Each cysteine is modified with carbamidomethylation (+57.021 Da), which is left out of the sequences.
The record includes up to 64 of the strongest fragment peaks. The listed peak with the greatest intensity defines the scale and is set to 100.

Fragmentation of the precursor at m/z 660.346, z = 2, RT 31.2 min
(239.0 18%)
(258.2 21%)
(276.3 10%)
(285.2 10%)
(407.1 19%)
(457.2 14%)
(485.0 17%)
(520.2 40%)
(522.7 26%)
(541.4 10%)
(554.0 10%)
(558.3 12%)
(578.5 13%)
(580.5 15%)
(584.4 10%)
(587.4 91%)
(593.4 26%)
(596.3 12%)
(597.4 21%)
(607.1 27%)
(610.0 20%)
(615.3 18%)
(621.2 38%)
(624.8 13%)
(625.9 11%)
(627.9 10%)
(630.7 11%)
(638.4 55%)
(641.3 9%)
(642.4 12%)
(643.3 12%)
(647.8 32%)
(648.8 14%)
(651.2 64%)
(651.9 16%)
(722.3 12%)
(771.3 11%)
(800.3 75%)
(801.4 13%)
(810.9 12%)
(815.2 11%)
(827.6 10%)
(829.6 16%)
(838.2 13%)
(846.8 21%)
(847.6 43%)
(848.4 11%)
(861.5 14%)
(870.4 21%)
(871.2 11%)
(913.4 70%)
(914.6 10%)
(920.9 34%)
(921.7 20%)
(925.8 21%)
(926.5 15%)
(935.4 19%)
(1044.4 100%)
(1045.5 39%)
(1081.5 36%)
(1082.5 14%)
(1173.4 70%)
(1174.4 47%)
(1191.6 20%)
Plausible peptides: {"THYRLELMEK": 0.99}
Mods: none
Elemental formula: C58H94N16O17S
Monoisotopic mass: 1318.6704 Da
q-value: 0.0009
From protein: FACT complex subunit SSRP1 (SSRP1, Q08945)
Residues: 91-100
Peaks accounted for: y3 = 407.1, y4 = 520.2, y8 = 1081.5, y8^2+ = 541.4, y9^2+ = 610.0, b2 = 239.0, b4 = 558.3, b6 = 800.3, b7 = 913.4, b8 = 1044.4, b9 = 1173.4, b9^2+ = 587.4, precursor-H2O^2+ = 651.2, b6 isotope = 801.4, b7 isotope = 914.6, b8 isotope = 1045.5, y8 isotope = 1082.5, b9 isotope = 1174.4

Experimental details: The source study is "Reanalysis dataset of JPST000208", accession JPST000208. Taxonomy: Homo sapiens. Conditions of this sample: material: cultured cells; health: colorectal cancer; mixed cell lines: SW480 (non-metastatic) and SW620 (metastatic). Protein cleavage by trypsin. What were the spectra measured on? LTQ Orbitrap Velos. Fragment masses are of low resolution, good to about 0.5 m/z.